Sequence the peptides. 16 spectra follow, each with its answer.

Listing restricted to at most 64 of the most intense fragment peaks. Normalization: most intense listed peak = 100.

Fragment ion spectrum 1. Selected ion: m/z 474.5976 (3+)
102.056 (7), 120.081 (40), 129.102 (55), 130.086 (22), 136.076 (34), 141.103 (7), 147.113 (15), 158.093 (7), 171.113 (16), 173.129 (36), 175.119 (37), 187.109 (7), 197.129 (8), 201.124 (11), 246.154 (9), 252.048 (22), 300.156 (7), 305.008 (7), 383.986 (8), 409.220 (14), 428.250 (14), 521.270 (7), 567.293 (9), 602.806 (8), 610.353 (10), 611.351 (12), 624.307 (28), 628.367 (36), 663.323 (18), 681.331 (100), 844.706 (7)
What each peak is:
Y immonium	136.08
y1-NH3+	158.09
int. IG	171.11
int. IS-CO	173.13
y1+	175.12
int. IS	201.12
y2+	246.15
int. ADL	300.16
y3+	409.22
b4+	428.25
y5+	567.29
b6-H2O+	610.35
y6+	624.31
b6+	628.37
y7-H2O+	663.32
y7+	681.33
Proposed sequence: KADLISIGGGTYAR, 0.99
Theoretical neutral mass: 1420.7674 Da; Intensity explained: 62%; Cleavages seen: 8 of 13; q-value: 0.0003; Order not fixed by the main ion series: K1-L4, I5-S6, G10-T11

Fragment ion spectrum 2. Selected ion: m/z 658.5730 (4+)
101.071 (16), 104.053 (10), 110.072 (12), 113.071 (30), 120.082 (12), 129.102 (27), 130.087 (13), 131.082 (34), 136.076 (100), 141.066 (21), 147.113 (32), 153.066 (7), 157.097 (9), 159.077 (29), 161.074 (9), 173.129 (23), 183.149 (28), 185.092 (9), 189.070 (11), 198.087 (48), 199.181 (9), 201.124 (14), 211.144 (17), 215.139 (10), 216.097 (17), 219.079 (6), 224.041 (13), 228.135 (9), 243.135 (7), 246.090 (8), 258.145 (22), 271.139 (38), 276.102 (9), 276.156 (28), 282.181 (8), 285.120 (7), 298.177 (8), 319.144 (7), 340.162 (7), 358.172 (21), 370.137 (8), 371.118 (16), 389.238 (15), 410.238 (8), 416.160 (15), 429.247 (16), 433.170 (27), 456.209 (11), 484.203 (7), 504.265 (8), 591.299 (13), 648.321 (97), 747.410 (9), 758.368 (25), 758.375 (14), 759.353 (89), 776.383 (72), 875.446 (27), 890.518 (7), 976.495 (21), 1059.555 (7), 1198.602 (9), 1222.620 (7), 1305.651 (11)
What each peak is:
Q immonium	101.07
M immonium	104.05
H immonium	110.07
y1-H2O+	129.10
y1-NH3+	130.09
a2+	131.08
Y immonium	136.08
b2-H2O+	141.07
y1+	147.11
int. SP-CO	157.10
b2+	159.08
int. GM-CO	161.07
int. TV-CO	173.13
int. PL-CO	183.15
int. SP	185.09
int. GM	189.07
b3-H2O+	198.09
int. TV	201.12
int. PL	211.14
int. IE-CO	215.14
b3+	216.10
int. MS	219.08
int. VQ	228.14
int. IE	243.14
y2-H2O+	258.15
int. GMS	276.10
y2+	276.16
int. PLA	282.18
int. SPL	298.18
y3+	389.24
int. PLAQ	410.24
b5-H2O+	416.16
y4+	504.27
y5+	591.30
y6+	648.32
y7-H2O+	758.37
y7-NH3+	759.35
y7+	776.38
y8+	875.45
y9+	976.50
Proposed sequence: GTGMSPLAQILHDNGYTVQGSDIEK, 0.90
Theoretical neutral mass: 2630.2646 Da; Intensity explained: 76%; Cleavages seen: 11 of 24; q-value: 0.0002; Order not fixed by the main ion series: G1-T2, M4-Y16

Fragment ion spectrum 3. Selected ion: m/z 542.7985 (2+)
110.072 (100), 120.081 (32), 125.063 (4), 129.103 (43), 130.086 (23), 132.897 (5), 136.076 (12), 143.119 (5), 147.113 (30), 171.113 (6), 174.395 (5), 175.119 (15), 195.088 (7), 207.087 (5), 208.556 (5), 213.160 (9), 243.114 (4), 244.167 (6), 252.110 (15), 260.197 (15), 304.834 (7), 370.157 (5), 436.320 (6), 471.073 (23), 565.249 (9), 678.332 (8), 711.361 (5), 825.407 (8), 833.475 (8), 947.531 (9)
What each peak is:
H immonium	110.07
F immonium	120.08
y1-H2O+	129.10
y1-NH3+	130.09
y1+	147.11
b2+	252.11
y2+	260.20
b5+	565.25
b6+	678.33
b7+	825.41
y8+	947.53
Proposed sequence: HNGQQLFLK, 0.99
Theoretical neutral mass: 1083.5825 Da; Intensity explained: 68%; Cleavages seen: 6 of 8; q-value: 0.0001; Order not fixed by the main ion series: G3-Q5

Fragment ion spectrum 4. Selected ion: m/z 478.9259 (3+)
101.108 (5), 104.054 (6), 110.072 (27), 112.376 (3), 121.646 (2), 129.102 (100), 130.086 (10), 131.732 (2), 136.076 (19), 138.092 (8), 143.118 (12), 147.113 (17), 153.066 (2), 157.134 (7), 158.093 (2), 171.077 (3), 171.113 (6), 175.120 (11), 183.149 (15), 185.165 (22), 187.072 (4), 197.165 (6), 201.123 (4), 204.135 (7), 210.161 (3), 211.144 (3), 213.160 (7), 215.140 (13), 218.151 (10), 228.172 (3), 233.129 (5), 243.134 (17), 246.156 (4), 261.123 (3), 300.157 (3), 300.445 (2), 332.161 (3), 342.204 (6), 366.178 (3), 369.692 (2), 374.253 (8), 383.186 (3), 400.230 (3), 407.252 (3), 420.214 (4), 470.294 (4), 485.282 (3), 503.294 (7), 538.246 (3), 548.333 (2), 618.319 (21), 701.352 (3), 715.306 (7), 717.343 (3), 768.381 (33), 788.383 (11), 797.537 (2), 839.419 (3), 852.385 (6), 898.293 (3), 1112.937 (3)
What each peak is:
a1+	101.11
M immonium	104.05
y1-H2O+	129.10
y1-NH3+	130.09
y1+	147.11
b2-H2O+	210.16
b2-NH3+	211.14
b2+	228.17
y3+	374.25
y6++	383.19
b7-H2O++	400.23
b4+	470.29
y4-H2O+	485.28
y4+	503.29
y5+	618.32
y7+	852.39
Proposed sequence: KVIELSM[+15.9949]DEARK, 0.99
Theoretical neutral mass: 1433.7548 Da; Intensity explained: 38%; Cleavages seen: 8 of 11; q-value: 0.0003; Order not fixed by the main ion series: K1-V2, I3-E4, A10-R11

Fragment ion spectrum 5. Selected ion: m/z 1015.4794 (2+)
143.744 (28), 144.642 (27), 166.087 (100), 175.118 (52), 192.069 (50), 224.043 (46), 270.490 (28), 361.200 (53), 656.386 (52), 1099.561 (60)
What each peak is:
y1+	175.12
y2+	361.20
y5+	656.39
y9+	1099.56
Proposed sequence: VM[+15.9949]SM[+15.9949]GFFVEENAPVVWR, 0.90
Theoretical neutral mass: 2028.9438 Da; Intensity explained: 44%; Cleavages seen: 4 of 16; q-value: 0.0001; Order not fixed by the main ion series: V1-V8, E9-A12, P13-V15

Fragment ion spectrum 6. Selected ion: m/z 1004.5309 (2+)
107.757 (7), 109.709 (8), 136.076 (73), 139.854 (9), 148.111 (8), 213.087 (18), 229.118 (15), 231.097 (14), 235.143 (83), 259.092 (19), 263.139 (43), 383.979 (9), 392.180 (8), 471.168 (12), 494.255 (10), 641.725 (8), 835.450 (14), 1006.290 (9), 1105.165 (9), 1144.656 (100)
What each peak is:
Y immonium	136.08
int. ET-H2O	213.09
int. VE	229.12
int. ET	231.10
a2+	235.14
int. EE	259.09
b2+	263.14
b3+	392.18
y4+	494.26
y7+	835.45
y10+	1144.66
Proposed sequence: YVETEELPLVDLLAFEK, 0.90
Theoretical neutral mass: 2007.0452 Da; Intensity explained: 83%; Cleavages seen: 5 of 16; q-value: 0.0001; Order not fixed by the main ion series: Y1-V2, T4-L7, P8-V10, D11-L13, A14-K17

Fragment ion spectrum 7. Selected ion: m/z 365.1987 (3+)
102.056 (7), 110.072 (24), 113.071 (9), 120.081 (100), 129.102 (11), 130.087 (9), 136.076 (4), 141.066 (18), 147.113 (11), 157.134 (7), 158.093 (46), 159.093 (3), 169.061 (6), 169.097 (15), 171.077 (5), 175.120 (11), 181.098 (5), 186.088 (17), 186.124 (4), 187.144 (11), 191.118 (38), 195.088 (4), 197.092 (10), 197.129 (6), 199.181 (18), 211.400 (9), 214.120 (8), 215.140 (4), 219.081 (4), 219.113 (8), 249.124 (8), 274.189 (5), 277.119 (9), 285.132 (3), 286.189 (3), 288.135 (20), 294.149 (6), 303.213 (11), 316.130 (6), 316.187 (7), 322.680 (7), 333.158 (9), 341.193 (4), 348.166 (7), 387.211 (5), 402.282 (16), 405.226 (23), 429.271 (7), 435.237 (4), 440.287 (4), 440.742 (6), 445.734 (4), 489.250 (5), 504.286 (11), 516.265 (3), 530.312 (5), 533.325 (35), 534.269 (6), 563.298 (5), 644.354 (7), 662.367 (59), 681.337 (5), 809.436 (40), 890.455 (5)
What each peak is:
E immonium	102.06
F immonium	120.08
y1-H2O+	129.10
y1-NH3+	130.09
y1+	147.11
int. NA-CO	158.09
int. NA	186.09
a2+	186.12
int. AF-CO	191.12
b2-NH3+	197.09
b2+	214.12
int. AF	219.11
int. FE-CO	249.12
int. FE	277.12
y2-NH3+	286.19
y2+	303.21
y5-H2O++	322.68
int. NAF	333.16
y3+	402.28
y6++	405.23
y7++	440.74
y8-NH3++	489.25
int. EMVR	516.27
y4+	533.33
y5-H2O+	644.35
y5+	662.37
y6+	809.44
Proposed sequence: VNAFEMVRK, 0.99
Theoretical neutral mass: 1092.5750 Da; Intensity explained: 65%; Cleavages seen: 7 of 8; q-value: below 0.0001; Order not fixed by the main ion series: V1-N2

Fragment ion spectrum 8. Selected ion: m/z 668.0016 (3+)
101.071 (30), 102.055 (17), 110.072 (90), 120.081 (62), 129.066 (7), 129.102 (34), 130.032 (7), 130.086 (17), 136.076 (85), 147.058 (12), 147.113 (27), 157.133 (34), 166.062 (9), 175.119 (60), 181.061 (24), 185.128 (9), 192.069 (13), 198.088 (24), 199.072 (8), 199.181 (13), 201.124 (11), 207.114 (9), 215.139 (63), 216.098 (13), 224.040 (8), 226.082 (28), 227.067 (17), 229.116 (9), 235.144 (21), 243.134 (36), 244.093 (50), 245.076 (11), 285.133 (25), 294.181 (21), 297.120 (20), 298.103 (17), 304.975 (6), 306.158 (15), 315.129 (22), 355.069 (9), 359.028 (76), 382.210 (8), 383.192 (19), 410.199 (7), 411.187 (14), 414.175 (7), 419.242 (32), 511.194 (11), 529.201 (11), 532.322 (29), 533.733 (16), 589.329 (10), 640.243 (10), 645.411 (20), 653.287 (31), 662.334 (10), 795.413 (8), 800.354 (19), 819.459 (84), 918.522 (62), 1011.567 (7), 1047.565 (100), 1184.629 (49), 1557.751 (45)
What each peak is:
a1+	101.07
E immonium	102.06
H immonium	110.07
F immonium	120.08
int. AI-CO	157.13
y1+	175.12
int. AI	185.13
int. EV-CO	201.12
a2+	216.10
b2-H2O+	226.08
b2-NH3+	227.07
int. EV	229.12
b2+	244.09
int. FH	285.13
b3-H2O+	297.12
b3-NH3+	298.10
y2+	306.16
b3+	315.13
b4-H2O+	410.20
b4-NH3+	411.19
int. FHE	414.18
y3+	419.24
int. DFHE	529.20
y4+	532.32
b9-H2O++	533.73
y5+	645.41
b6-H2O+	653.29
p-NH3+++	662.33
b7-H2O+	800.35
y6+	819.46
y7+	918.52
y8+	1047.57
y9+	1184.63
y12-NH3+	1557.75
Proposed sequence: QDAIQDFHEVC[+71.0371]LILMR, 0.90

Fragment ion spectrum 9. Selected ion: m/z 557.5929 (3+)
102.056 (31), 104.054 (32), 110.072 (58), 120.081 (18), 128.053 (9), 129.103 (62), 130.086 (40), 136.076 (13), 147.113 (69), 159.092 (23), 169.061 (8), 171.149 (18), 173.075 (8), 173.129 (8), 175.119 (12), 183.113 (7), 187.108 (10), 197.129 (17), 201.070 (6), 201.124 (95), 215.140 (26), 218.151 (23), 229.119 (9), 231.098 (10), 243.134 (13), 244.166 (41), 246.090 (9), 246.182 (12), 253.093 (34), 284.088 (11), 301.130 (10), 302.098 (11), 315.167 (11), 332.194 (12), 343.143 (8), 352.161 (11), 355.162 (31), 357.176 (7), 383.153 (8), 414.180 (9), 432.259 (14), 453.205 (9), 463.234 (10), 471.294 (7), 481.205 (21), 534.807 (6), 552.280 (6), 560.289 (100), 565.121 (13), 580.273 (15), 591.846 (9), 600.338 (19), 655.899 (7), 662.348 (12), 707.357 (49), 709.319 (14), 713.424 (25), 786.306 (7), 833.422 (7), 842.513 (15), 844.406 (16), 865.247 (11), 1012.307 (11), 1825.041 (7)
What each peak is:
E immonium	102.06
H immonium	110.07
y1-H2O+	129.10
y1-NH3+	130.09
y1+	147.11
W immonium	159.09
a2+	201.12
b2+	229.12
y2+	246.18
int. DHV	352.16
b6++	355.16
y3+	432.26
b4+	481.21
a5+	552.28
b5+	580.27
y5+	662.35
b6+	709.32
y7+	833.42
Proposed sequence: DLDHVEEGNTEWVK, 0.99
Theoretical neutral mass: 1669.7584 Da; Intensity explained: 42%; Cleavages seen: 9 of 13; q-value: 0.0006; Order not fixed by the main ion series: D1-L2, D3-H4, G8-N9, T10-E11

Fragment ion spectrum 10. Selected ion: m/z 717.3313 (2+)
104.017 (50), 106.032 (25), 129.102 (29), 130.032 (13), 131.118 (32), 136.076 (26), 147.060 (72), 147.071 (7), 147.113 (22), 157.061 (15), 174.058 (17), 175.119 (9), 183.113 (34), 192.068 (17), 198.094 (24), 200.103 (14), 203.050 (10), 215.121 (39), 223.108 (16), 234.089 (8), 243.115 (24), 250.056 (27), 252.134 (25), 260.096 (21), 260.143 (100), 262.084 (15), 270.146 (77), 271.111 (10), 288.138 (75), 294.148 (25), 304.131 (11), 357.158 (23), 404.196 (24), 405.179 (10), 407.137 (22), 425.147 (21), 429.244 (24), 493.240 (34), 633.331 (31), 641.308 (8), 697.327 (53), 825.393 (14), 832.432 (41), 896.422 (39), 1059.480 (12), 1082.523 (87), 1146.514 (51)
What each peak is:
y1-H2O+	129.10
Y immonium	136.08
y1+	147.11
a2+	260.14
b2+	288.14
y2+	294.15
b3-H2O+	357.16
y3-H2O+	404.20
y3-NH3+	405.18
int. C[+71.0371]SY-H2O	407.14
int. C[+71.0371]SY	425.15
y4-CH4SO+	429.24
y4+	493.24
y6-CH4SO+	633.33
y6+	697.33
y7+	825.39
y8+	896.42
y9+	1059.48
y10-CH4SO+	1082.52
y10+	1146.51
Proposed sequence: IC[+71.0371]SYAQGFAQM[+15.9949]K, 0.90

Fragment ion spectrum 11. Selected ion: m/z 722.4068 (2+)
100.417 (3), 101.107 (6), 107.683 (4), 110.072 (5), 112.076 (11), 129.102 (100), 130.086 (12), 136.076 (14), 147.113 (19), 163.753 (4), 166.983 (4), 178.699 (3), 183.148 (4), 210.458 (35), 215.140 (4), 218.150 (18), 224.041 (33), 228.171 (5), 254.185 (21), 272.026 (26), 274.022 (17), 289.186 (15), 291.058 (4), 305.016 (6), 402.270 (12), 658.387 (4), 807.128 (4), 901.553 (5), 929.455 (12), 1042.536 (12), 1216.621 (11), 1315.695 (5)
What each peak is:
a1+	101.11
y1-H2O+	129.10
y1-NH3+	130.09
y1+	147.11
y2+	218.15
b2+	228.17
y3+	289.19
y4+	402.27
b9+	929.46
b10+	1042.54
y12+	1216.62
y13+	1315.70
Proposed sequence: KVGEEASEVIIAAK, 0.99
Theoretical neutral mass: 1442.7981 Da; Intensity explained: 52%; Cleavages seen: 7 of 13; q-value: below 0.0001; Order not fixed by the main ion series: G3-V9

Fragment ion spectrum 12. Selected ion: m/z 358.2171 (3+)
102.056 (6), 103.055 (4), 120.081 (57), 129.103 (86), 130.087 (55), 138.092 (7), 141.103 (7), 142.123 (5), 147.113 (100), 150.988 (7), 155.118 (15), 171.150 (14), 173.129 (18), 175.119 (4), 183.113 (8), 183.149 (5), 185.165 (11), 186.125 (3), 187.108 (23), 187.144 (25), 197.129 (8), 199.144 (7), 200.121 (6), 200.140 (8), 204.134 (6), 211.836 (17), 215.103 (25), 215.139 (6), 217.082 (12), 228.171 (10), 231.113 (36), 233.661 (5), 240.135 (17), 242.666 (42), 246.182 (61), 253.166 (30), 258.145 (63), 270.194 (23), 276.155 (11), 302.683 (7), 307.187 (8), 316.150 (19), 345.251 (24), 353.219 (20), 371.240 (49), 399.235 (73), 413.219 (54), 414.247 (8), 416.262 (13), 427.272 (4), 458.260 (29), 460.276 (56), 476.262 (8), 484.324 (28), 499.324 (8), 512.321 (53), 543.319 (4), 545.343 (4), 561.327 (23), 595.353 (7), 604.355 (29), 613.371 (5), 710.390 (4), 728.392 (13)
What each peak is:
E immonium	102.06
y1-H2O+	129.10
y1-NH3+	130.09
y1+	147.11
int. VV-CO	171.15
y3++	173.13
int. DV-CO	187.11
int. IT-CO	187.14
int. IT-H2O	197.13
int. VV	199.14
b3++	200.12
int. DV	215.10
int. IT	215.14
int. TD	217.08
y2-H2O+	228.17
y2+	246.18
b2-NH3+	253.17
b2+	270.19
b5++	307.19
int. TDV	316.15
y3+	345.25
a3+	371.24
b3+	399.24
y4+	460.28
a4+	484.32
b4+	512.32
y5-H2O+	543.32
y5+	561.33
b5-H2O+	595.35
b5+	613.37
b6-H2O+	710.39
b6+	728.39
Proposed sequence: LREITDVVK, 0.99
Theoretical neutral mass: 1071.6288 Da; Intensity explained: 63%; Cleavages seen: 7 of 8; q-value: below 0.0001; Order not fixed by the main ion series: L1-R2

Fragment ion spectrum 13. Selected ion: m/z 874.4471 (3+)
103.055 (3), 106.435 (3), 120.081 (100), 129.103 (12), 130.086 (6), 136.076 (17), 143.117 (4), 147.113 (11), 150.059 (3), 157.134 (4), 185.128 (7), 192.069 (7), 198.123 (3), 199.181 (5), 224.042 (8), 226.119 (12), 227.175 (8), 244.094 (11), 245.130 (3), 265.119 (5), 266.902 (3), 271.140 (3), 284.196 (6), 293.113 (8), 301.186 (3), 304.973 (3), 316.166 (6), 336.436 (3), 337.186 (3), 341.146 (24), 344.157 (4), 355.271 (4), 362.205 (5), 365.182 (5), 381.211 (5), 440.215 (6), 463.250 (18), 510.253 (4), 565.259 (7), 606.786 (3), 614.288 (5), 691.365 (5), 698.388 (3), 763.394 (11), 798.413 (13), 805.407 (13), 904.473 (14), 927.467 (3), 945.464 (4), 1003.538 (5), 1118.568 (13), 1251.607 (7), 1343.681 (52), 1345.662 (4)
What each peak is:
F immonium	120.08
y1-H2O+	129.10
y1-NH3+	130.09
y1+	147.11
a2+	157.13
b2+	185.13
int. PQ-CO	198.12
int. PQ	226.12
int. QD	244.09
int. FP	245.13
int. AGAA	271.14
int. PQD	341.15
int. SAGQ	344.16
y3+	362.21
int. PQDV	440.22
y4+	463.25
y6+	691.37
b10+	798.41
y7+	805.41
y8+	904.47
b11-H2O+	927.47
y9+	1003.54
y10+	1118.57
y12+	1343.68
Proposed sequence: IASAGQAGAAFVSFPQDVVNEVTNTK, 0.90
Theoretical neutral mass: 2620.3133 Da; Intensity explained: 69%; Cleavages seen: 11 of 25; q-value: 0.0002; Order not fixed by the main ion series: I1-A2, S3-A10, F11-F14, P15-Q16, E21-V22, N24-T25

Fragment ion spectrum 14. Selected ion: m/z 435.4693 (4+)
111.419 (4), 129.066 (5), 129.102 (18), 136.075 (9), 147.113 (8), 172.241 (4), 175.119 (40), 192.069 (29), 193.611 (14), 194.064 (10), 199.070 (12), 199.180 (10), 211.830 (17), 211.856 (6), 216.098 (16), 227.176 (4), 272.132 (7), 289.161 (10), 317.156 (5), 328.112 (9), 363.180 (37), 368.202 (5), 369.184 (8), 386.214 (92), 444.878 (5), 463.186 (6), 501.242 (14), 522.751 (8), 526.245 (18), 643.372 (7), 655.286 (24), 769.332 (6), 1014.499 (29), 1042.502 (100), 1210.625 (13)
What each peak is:
Y immonium	136.08
y1+	175.12
y3++	193.61
y2-NH3+	272.13
y2+	289.16
y3-H2O+	368.20
y3-NH3+	369.18
y3+	386.21
y4+	501.24
a9+	1014.50
b9+	1042.50
Proposed sequence: YHRRPGSMGPVDPNR, 0.90
Theoretical neutral mass: 1737.8482 Da; Intensity explained: 54%; Cleavages seen: 5 of 14; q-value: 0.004; Order not fixed by the main ion series: Y1-G9, P10-V11

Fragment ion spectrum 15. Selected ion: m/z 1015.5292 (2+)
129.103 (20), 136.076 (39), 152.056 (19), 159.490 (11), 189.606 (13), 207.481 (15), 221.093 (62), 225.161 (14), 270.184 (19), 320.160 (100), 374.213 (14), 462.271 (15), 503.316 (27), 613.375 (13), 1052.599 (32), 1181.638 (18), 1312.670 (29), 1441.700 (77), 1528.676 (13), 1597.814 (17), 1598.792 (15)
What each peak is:
y1-H2O+	129.10
Y immonium	136.08
b2+	221.09
b3+	320.16
y5+	503.32
y10+	1052.60
y11+	1181.64
y12+	1312.67
y13+	1441.70
y15+	1597.81
Proposed sequence: YGVLGVEMETTALYTLAAK, 0.90
Theoretical neutral mass: 2029.0442 Da; Intensity explained: 72%; Cleavages seen: 8 of 18; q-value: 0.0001; Order not fixed by the main ion series: Y1-G2, G5-V6, T10-Y14, T15-K19

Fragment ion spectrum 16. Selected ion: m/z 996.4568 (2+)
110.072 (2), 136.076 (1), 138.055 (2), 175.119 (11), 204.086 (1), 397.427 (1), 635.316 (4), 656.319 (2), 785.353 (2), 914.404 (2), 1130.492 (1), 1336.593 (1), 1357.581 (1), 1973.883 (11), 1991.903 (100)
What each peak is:
H immonium	110.07
Y immonium	136.08
y1+	175.12
b5+	635.32
y5+	656.32
y6+	785.35
y7+	914.40
y9+	1130.49
b11+	1336.59
y11+	1357.58
p+	1991.90
Proposed sequence: YISRDQVSEEETNHER, 0.90
Theoretical neutral mass: 1990.8981 Da; Intensity explained: 89%; Cleavages seen: 6 of 15; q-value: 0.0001; Order not fixed by the main ion series: Y1-D5, Q6-V7, S8-E9, T12-E15

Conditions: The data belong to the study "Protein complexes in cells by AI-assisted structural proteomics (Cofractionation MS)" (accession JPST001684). Organism: Bacillus subtilis subsp. subtilis str. 168. Enzymatic digestion was performed using trypsin. The data come from Q Exactive.